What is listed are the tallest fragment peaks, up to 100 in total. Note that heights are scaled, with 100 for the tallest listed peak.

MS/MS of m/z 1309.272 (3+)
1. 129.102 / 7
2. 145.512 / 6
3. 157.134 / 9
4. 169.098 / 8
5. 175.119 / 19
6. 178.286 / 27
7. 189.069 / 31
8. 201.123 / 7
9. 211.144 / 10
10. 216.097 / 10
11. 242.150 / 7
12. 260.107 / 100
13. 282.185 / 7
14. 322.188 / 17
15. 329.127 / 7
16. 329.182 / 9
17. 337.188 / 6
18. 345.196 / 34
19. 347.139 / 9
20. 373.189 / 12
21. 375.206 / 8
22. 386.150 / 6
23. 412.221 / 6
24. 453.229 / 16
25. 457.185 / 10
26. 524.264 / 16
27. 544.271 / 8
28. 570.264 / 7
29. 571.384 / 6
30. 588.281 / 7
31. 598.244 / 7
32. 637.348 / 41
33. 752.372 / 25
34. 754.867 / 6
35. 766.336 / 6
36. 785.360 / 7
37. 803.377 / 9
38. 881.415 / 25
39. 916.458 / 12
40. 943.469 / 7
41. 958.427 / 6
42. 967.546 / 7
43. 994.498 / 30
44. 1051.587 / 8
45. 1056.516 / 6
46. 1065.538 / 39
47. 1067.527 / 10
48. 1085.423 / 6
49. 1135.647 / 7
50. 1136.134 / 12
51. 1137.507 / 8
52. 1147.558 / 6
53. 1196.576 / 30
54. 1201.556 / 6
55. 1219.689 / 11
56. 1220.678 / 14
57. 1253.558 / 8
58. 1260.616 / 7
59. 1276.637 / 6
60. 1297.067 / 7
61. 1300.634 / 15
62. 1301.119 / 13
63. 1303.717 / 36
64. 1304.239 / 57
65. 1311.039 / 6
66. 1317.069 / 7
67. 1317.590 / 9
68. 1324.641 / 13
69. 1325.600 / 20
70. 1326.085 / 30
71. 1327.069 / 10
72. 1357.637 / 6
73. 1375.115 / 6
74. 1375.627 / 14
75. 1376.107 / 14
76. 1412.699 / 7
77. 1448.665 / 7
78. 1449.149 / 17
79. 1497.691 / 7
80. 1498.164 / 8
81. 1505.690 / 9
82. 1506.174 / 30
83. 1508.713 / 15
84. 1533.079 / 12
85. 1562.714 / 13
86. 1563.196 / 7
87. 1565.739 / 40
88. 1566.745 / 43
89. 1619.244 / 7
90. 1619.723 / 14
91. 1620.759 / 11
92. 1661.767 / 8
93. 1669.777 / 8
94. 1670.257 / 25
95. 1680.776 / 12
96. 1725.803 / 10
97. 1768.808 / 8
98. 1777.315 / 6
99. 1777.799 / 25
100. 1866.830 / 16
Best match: MGAISQTNINFVGSHC[Carbamidomethyl]GVSVGEDGPSQMALEDLAMFR, very high
PTMs: carbamidomethylation on C16
Calculated monoisotopic mass: 3924.7903 Da
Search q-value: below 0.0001
Source protein: Transketolase-like protein 2 (Tktl2, Q9D4D4)
Location: 407-443
Protein's organism: Mus musculus
Annotation: y1+ (175.119) | b2+ (189.069) | int. IS (201.123) | int. SQ (216.097) | int. GAI (242.150) | b3+ (260.107) | y2+ (322.188) | int. SQM-H2O (329.127) | int. ISQ (329.182) | a4+ (345.196) | int. SQM (347.139) | b4+ (373.189) | y3+ (453.229) | y4+ (524.264) | b6-H2O+ (570.264) | b6+ (588.281) | y5+ (637.348) | y6+ (752.372) | y13++ (754.867) | b8-H2O+ (785.360) | b8+ (803.377) | y7+ (881.415) | b9+ (916.458) | y8+ (994.498) | y9+ (1065.538) | y10+ (1196.576) | y23++ (1253.558) | b12+ (1276.637) | y24++ (1297.067) | y25-NH3++ (1317.069) | y11+ (1324.641) | y25++ (1325.600) | y26++ (1375.115) | y26++ isotope (1375.627) | y27++ (1448.665) | y28++ (1505.690) | y13+ (1508.713) | y14+ (1565.739) | y14+ isotope (1566.745) | y30++ (1619.244) | y31++ (1669.777) | y15+ (1680.776) | y33-NH3++ (1768.808) | y33++ (1777.315) | y17+ (1866.830)

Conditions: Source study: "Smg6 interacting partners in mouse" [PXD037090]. The material is from Mus musculus. Recorded for this sample: material: chromatoid body from testis; genotype: control (Smg6 floxed, Ngn3-Cre negative); extract: DDX4 immunoprecipitation (chromatoid body isolation). Enzyme used for proteolysis: trypsin. Note that the data were acquired on LTQ Orbitrap Elite with HCD fragmentation.